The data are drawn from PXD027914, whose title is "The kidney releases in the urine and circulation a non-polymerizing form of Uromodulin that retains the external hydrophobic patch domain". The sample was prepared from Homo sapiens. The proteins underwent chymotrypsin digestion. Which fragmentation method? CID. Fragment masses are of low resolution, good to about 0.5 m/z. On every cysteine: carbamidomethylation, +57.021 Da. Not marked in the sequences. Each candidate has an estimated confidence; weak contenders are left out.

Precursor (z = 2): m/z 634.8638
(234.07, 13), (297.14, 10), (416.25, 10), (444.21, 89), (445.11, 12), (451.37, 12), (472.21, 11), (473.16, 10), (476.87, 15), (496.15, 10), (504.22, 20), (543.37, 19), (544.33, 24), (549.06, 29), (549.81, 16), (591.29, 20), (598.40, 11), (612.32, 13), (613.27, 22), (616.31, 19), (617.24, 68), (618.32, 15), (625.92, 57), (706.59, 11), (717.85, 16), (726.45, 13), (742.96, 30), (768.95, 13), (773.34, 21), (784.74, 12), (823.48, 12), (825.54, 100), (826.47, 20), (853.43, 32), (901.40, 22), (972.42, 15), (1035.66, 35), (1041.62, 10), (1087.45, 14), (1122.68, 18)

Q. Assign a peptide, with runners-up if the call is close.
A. VKSTPVNVPISQ
Probability: 99%

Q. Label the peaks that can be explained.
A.
234.07  y2
444.21  y4
543.37  y5
853.43  y8
1041.62  y10
416.25  b4
612.32  b6
726.45  b7
825.54  b8
1035.66  b10
1122.68  b11
297.14  b3-H2O
625.92  prec-H2O^2
445.11  y4 isotope
826.47  b8 isotope